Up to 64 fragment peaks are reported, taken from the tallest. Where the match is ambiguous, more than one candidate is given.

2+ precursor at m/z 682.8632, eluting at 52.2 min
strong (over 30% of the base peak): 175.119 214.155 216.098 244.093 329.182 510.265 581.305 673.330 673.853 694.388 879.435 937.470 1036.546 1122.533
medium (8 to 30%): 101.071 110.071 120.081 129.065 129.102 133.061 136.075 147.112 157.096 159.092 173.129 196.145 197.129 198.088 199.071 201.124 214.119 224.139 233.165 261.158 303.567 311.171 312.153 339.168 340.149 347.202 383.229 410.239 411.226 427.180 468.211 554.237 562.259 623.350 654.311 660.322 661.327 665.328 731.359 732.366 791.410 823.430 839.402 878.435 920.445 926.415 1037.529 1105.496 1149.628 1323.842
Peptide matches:
1) QSLVNELAYTAR [0.99]
Formula: C59H97N17O20
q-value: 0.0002
Observed mass: 1363.712 Da
Peak identities:
  101.071 a1
  136.075 immonium Y
  173.129 int SL-CO
  175.119 y1
  198.088 b2-H2O
  199.071 b2-NH3
  201.124 int SL
  214.119 int VN
  216.098 b2
  244.093 int NE
  311.171 b3-H2O
  312.153 b3-NH3
  329.182 b3
  347.202 y3
  410.239 b4-H2O
  411.226 b4-NH3
  510.265 y4
  581.305 y5
  654.311 b6-NH3
  673.853 precursor-H2O 2+
  694.388 y6
  823.430 y7
  920.445 y8-NH3
  937.470 y8
  1036.546 y9
  1149.628 y10

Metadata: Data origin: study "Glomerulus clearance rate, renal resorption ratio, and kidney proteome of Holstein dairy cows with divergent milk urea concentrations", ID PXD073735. Biological source: Bos taurus. Conditions of this sample: strain: German Holstein; material: kidney cortex and medulla; medium: total mixed ration, 15% crude protein. Proteins were proteolysed with trypsin. The peptides were measured on Q Exactive HF.